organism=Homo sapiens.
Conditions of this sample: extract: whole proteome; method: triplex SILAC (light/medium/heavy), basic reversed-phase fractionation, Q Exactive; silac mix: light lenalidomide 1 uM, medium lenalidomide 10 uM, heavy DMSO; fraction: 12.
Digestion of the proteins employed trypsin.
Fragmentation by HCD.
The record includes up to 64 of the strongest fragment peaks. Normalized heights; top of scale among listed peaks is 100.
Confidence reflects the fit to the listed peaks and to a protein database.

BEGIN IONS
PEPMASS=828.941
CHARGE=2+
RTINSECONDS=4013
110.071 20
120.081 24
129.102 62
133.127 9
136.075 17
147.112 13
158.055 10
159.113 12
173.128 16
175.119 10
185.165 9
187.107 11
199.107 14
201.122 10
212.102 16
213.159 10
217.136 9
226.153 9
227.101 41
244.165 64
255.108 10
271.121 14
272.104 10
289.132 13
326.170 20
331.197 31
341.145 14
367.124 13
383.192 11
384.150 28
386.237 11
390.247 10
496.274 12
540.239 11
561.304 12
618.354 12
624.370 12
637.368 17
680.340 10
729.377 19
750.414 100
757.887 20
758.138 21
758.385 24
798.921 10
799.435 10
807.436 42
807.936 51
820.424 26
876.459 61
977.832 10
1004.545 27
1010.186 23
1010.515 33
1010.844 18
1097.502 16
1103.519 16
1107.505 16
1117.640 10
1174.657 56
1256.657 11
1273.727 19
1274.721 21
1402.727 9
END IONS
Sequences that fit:
- (carb)-NPEVGLKPVWYSPK (0.99)
Explained intensity: 51%
Source protein: Bifunctional glutamate/proline--tRNA ligase (EPRS1, P07814)
Neutral mass: 1655.867 Da
Order not shown by the fragments: P8-V9, W10-Y11
Fragment assignments: 129.102 y1-H2O, 136.075 Imm-Y, 147.112 y1, 158.055 b1, 226.153 y2-H2O, 244.165 y2, 255.108 b2, 326.170 int. PEV, 331.197 y3, 367.124 b3-NH3, 383.192 int. PEVG, 384.150 b3, 496.274 int. PEVGL, 540.239 b5, 624.370 int. PEVGLK, 637.368 y11(2+), 680.340 y5, 750.414 y13(2+), 820.424 precursor-NH3(2+), 876.459 y7, 1004.545 y8, 1117.640 y9, 1174.657 y10, 1273.727 y11, 1274.721 y11+i